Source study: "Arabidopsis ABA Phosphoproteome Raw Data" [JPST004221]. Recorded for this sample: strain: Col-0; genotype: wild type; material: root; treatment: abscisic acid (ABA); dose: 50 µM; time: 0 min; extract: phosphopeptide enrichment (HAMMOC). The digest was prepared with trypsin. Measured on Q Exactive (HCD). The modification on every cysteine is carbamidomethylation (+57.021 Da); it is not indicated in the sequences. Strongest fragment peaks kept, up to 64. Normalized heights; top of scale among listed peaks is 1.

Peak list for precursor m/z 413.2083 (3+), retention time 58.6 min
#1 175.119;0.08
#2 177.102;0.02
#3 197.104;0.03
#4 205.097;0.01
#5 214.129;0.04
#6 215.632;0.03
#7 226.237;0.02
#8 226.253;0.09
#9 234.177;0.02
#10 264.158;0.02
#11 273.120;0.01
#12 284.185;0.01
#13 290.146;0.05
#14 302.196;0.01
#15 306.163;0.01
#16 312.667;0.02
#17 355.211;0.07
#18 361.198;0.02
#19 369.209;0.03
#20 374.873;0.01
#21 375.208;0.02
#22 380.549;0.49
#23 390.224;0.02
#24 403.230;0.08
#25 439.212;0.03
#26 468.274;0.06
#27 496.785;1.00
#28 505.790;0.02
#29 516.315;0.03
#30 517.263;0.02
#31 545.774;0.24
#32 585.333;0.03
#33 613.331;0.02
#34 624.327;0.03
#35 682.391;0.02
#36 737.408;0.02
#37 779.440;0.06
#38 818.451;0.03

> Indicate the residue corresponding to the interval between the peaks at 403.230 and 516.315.
They sit 113.085 apart, and that matches leucine or isoleucine (L/I) (residue mass 113.084).

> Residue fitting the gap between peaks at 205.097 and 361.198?
It works out to 156.101, which fits arginine (R) (residue mass 156.101).

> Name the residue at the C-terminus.
Arginine, written R.

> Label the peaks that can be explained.
175.12 y1 | 290.15 y2 | 403.23 y3 | 516.32 y4 | 439.21 y7++ | 517.26 y8++ | 545.77 y9++ | 205.10 b2 | 361.20 b3 | 273.12 y2-NH3 | 585.33 y5-H3PO4 | 682.39 y6-H3PO4 | 779.44 y7-H3PO4 | 390.22 y7-H3PO4++ | 468.27 y8-H3PO4++ | 496.79 y9-H3PO4++ | 624.33 b6-H3PO4 | 312.67 b6-H3PO4++ | 737.41 b7-H3PO4 | 369.21 b7-H3PO4++ | 177.10 a2 | 380.55 p-H3PO4+++ | 214.13 int. GR

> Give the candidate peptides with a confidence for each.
{"FGRPPS[+79.9663]LIDR": "99%"}

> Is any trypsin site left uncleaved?
No missed sites.

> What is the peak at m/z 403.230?
mz=403.230; ion=y3; description=the last 3 residues (IDR), charge 1+